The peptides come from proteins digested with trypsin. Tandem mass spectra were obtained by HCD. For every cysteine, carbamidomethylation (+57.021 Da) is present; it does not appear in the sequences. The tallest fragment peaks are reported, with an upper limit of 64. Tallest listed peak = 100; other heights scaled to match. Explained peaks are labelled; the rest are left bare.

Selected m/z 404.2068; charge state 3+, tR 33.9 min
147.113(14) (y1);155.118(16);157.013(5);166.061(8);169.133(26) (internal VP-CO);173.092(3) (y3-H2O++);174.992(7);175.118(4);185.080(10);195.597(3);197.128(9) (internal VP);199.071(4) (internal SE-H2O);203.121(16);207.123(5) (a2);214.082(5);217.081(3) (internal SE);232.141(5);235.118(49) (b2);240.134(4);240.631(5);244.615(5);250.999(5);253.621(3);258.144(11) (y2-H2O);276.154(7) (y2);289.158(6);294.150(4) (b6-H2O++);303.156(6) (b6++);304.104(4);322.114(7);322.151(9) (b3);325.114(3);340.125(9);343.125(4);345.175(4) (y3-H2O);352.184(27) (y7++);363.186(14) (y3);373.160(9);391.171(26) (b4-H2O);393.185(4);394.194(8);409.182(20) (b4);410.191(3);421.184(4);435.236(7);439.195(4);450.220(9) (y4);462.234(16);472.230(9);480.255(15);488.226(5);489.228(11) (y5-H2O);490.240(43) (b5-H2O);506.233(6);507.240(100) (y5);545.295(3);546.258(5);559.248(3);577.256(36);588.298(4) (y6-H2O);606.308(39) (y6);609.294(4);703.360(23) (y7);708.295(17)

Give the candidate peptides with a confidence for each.
PHSSVPVGSSEK
ID confidence: very high
Other possibilities: none found

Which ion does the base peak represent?
m/z 507.240 is y5: the last 5 residues (GSSEK), charge 1+.

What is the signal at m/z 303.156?
m/z: 303.156 | Ion: b6++ | Description: the first 6 residues (PHSSVP), charge 2+

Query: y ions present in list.
y1, y2, y3, y4, y5, y6 and y7.

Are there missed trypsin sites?
Missed cleavages: none.